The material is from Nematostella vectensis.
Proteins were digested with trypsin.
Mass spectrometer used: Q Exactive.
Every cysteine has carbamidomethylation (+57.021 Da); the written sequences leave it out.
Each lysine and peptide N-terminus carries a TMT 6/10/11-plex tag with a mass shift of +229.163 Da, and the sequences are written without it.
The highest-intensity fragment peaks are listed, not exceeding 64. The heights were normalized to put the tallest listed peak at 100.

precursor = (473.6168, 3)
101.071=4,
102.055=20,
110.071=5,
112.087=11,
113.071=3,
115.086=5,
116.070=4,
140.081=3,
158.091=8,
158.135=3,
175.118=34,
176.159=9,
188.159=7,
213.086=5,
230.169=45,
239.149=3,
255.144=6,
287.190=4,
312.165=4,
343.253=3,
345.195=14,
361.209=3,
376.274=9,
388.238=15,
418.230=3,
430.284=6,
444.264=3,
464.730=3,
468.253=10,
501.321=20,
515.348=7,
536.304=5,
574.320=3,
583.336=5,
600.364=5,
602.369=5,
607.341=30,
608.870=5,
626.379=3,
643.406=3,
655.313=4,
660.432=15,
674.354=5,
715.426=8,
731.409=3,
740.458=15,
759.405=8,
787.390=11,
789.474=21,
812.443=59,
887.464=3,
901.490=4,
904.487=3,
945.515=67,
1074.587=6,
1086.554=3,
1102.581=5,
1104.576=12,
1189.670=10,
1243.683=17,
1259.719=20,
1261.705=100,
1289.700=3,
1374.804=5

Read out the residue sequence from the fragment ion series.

Given a precursor m/z of 473.6168 and a charge of 3+, the neutral mass equals 1417.829 Da.

y-ion series, C-terminus onward, starting at 19.018 (water plus a proton):
y1 175.118: +156.100 = R
y3 660.432: +485.314 = possibly K(+229.16) + Q (order not shown)
y4 789.474: +129.042 = E
Gap from the last y ion to MH+: 629.36 = an unread stretch

b ladder from the N-terminus, baseline proton = 1.007:
b1 287.190: +286.183 = G with the terminal +229.16
b2 388.238: +101.048 = T
b3 501.321: +113.083 = L/I
b5 759.405: +258.084 = maybe E + E
b6 887.464: +128.059 = Q
MH+ minus water minus the last b ion: 513.36 = possibly K(+229.16) + R (order not shown)

The complement of y 789.474 lies 129.05 from b 501.321: E
The complement of y 175.118 lies 357.26 from b 887.464: K(+229.16)

The spectrum is assigned to GTLEEQKR, calculated mass 1417.829 Da. Note that the steps do not separate L from I.

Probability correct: 99%
Assignments: imm(Q) (101.071), imm(E) (102.055), imm(R-NH3) (112.087), y1-NH3 (158.091), y1 (175.118), intact tag (230.169), b1 (287.190), b2 (388.238), b3 (501.321), y2-NH3 (515.348), y3-NH3 (643.406), y3 (660.432), a5 (731.409), b5 (759.405), y4 (789.474), b6 (887.464), y5-NH3 (901.490)